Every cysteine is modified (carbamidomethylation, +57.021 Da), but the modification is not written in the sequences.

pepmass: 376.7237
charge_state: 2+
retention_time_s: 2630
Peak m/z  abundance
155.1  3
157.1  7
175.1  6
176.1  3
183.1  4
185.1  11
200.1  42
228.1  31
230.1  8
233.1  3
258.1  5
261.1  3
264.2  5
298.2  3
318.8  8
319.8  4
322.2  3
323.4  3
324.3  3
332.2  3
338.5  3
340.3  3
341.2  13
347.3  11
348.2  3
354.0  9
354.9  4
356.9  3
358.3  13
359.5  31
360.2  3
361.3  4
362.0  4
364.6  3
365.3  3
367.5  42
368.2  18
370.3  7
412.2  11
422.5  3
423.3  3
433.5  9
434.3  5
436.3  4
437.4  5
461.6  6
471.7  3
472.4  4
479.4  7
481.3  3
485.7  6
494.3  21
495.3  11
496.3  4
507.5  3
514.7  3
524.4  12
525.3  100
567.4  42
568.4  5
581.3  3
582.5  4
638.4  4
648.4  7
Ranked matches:
  NLIDAAK[Label:13C(6)15N(2)] [very likely, 90%]
Bond coverage: 4 of 6 | Observed mass: 751.433 Da | Order not shown by the fragments: D4-A6
Labelled peaks:
m/z 155.1: y1
m/z 412.2: y4
m/z 525.3: y5
m/z 638.4: y6
m/z 228.1: b2
m/z 341.2: b3
m/z 324.3: b3-NH3
m/z 581.3: b6-NH3
m/z 200.1: a2
m/z 367.5: precursor-H2O++

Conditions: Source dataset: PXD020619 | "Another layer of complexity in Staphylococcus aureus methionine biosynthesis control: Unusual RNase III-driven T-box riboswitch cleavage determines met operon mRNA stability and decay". The sample is from Staphylococcus aureus subsp. aureus str. Newman. Proteins were proteolysed with trypsin. How were the ions fragmented? By CID. Fragments were measured at unit resolution, so match them within 0.5 m/z.